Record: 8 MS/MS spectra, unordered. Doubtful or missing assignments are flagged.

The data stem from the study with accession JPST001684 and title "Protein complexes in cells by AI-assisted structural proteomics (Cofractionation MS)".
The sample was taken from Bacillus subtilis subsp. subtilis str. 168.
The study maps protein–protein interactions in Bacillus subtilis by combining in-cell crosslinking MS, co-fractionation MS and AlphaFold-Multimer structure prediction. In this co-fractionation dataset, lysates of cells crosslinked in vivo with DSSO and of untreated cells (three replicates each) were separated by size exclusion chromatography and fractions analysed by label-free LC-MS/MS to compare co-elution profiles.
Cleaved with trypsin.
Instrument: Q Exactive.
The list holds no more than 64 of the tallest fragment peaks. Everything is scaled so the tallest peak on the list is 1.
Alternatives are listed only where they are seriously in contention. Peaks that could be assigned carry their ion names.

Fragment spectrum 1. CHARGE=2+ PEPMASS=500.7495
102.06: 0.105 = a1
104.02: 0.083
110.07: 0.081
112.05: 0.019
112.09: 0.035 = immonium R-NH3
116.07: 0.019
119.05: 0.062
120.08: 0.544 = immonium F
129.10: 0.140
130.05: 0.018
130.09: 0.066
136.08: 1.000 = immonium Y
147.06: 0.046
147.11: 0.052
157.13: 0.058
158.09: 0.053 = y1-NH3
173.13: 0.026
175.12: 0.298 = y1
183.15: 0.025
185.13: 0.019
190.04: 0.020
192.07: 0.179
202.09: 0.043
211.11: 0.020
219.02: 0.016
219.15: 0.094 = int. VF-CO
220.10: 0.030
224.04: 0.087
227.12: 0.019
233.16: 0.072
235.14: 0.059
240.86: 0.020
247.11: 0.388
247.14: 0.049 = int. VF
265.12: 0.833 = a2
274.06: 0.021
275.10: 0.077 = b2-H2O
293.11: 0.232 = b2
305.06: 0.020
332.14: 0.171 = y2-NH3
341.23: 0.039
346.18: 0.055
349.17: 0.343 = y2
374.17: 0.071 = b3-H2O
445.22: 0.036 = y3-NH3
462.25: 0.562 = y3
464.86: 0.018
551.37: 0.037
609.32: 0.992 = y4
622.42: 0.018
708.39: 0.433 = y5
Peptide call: EYVFIC[+71.0371]R - fairly confident, 90%

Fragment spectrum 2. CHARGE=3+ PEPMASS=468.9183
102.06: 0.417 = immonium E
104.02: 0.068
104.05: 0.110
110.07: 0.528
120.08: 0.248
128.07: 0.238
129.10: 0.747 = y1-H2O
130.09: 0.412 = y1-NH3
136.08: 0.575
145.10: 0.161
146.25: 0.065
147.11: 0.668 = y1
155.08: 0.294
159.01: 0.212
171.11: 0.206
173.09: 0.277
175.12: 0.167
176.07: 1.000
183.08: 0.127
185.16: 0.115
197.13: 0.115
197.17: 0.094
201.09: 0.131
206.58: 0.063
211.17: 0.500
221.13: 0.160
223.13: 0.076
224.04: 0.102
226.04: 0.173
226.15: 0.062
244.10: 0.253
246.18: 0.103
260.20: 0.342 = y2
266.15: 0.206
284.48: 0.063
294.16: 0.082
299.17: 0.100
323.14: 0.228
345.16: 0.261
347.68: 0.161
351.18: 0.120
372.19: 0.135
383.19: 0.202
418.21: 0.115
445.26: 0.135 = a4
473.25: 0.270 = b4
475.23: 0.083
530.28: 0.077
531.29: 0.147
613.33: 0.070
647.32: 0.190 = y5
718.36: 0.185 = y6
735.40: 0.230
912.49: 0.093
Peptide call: KC[+71.0371]GILTAEEELK - fairly confident, 90%

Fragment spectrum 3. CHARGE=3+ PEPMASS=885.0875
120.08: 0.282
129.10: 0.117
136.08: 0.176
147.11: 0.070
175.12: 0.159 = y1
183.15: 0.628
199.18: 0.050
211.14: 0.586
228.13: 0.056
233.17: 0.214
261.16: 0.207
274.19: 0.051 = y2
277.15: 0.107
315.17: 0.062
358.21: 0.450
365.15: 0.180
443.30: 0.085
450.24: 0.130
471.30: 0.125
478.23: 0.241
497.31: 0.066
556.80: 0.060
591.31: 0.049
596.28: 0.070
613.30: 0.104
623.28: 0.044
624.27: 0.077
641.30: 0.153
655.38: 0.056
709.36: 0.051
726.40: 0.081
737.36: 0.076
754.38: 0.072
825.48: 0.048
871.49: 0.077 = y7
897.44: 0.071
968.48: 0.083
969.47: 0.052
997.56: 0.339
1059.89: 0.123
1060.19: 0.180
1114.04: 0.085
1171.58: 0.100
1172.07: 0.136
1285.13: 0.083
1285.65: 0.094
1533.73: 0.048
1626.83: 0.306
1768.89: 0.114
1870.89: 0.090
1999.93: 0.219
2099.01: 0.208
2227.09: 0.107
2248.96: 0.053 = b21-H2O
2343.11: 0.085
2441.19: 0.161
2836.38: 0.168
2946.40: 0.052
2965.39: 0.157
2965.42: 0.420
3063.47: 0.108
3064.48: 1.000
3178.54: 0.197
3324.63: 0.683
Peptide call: SSTETEAGTLIEEESSMEQNLIVR - tentative, 60%

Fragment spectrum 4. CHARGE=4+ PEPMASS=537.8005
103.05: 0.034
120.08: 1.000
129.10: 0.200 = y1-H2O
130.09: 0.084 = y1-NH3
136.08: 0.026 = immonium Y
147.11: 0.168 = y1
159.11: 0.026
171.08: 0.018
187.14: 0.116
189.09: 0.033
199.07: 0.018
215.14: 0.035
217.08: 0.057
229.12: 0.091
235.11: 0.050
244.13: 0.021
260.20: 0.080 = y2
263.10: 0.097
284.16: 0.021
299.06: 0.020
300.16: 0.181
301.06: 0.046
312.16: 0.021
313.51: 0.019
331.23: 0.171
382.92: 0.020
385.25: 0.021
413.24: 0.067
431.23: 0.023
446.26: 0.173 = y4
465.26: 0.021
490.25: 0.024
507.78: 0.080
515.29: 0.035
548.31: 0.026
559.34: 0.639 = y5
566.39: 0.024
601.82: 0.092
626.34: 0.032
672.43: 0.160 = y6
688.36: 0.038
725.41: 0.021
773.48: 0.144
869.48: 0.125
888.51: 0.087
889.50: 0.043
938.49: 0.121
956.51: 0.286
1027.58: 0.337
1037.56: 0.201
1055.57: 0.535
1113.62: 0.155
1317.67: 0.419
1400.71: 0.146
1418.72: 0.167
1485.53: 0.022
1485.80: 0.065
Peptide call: EKIEEEYQSLVKLIGELK - fairly confident, 90%

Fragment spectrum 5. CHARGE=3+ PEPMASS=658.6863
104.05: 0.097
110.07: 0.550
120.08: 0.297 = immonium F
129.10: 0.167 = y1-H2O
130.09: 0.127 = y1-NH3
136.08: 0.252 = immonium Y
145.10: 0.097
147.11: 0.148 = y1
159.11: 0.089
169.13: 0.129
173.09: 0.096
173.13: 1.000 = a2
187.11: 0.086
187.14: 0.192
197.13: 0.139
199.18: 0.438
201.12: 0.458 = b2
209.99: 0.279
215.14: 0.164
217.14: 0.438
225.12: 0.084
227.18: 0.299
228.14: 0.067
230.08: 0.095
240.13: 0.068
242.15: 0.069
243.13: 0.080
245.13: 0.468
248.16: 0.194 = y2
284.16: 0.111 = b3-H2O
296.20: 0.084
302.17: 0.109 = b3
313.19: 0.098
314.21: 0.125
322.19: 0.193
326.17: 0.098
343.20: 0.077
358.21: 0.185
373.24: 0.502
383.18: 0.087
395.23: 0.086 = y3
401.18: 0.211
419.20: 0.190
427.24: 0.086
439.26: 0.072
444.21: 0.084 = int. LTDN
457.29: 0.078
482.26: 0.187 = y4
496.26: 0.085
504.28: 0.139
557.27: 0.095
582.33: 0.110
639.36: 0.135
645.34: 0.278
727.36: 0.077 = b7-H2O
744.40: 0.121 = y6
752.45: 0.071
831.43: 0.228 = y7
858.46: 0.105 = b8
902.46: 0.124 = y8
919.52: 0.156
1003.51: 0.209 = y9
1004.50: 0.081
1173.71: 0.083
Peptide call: SLTLTDNLLTASVYSFTK - confident, 99%

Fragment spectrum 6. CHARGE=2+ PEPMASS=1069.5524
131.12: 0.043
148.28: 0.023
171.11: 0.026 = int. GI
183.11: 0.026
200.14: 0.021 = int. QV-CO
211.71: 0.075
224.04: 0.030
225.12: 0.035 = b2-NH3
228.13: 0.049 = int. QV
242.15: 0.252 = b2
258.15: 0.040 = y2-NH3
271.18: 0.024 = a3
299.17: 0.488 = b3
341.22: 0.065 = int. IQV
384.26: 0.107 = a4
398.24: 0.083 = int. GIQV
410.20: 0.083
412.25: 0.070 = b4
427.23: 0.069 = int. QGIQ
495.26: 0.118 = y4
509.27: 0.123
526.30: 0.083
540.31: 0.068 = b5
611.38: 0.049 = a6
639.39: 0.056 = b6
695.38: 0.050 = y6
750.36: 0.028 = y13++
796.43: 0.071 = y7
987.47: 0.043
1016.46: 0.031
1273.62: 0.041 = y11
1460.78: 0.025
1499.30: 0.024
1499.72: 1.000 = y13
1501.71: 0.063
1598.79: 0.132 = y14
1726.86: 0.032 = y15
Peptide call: IQGIQVPEGFC[+71.0371]VTTVGYQK - fairly confident, 90%

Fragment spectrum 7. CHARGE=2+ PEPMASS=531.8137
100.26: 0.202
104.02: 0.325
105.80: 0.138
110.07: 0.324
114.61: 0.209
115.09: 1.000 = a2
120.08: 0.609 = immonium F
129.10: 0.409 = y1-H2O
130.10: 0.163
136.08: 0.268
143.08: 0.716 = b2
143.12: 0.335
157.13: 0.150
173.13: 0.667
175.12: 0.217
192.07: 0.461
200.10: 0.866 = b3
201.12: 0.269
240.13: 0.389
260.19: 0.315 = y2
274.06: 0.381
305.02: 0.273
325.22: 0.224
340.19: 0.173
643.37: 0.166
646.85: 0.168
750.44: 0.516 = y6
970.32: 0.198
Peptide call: AAGLFTIELK - fairly confident, 90%

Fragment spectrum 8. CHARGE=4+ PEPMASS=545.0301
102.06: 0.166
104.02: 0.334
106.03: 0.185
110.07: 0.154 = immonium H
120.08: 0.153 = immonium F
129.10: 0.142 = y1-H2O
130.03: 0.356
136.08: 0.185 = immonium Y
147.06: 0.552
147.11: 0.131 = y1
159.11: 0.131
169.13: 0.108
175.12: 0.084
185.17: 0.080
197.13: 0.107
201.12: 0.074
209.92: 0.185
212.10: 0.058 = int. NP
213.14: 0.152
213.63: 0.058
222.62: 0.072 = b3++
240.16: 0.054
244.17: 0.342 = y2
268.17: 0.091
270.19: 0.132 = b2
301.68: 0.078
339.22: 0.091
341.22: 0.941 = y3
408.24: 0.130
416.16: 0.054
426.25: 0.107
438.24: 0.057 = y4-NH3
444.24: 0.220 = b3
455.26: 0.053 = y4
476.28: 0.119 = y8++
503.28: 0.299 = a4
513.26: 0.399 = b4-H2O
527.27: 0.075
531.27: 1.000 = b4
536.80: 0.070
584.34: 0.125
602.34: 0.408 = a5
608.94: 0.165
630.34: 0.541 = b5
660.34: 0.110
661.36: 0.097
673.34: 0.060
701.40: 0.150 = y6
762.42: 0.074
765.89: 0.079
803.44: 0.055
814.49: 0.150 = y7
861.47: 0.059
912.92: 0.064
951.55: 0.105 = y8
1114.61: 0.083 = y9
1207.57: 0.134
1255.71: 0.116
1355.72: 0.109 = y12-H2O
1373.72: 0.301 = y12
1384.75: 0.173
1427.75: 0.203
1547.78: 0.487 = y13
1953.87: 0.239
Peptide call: RIC[+71.0371]SVC[+71.0371]GTTYHLVFNPPK - fairly confident, 90%